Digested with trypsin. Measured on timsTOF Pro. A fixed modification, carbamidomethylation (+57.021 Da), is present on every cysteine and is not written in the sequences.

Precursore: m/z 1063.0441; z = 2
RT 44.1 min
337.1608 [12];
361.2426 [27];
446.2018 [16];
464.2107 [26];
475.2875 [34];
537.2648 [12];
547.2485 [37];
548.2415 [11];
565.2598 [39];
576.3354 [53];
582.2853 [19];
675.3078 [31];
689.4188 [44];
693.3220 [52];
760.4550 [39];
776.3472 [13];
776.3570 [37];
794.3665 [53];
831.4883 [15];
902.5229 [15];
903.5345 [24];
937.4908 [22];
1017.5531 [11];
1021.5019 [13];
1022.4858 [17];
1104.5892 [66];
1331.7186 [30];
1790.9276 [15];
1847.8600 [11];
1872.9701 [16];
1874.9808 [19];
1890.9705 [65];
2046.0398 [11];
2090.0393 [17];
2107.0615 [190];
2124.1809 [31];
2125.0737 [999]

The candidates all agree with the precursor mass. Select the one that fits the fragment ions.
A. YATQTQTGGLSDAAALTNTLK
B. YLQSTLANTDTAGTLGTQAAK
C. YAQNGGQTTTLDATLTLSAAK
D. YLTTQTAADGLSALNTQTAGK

Which one? A, YATQTQTGGLSDAAALTNTLK. The b and y ions that match come to 16 for A, 0 for B, 1 for C and 1 for D.

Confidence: confident, 99%
Labelled peaks: 2125.07 is p; 1104.59 is y11; 1890.97 is y19; 794.37 is b7; 576.34 is y5; 693.32 is b6; 689.42 is y6; 760.46 is y7; 565.26 is b5; 547.25 is b5-H2O; 776.36 is b7-H2O; 475.29 is y4; 675.31 is b6-H2O; 1331.72 is y14; 361.24 is y3; 464.21 is b4; 937.49 is y19-NH3^2+; 1872.97 is y19-H2O; 446.20 is b4-H2O; 902.52 is y9; 831.49 is y8; 1021.50 is b10; 537.26 is a5; 1017.55 is y10; 1847.86 is b19-H2O; 548.24 is b5-NH3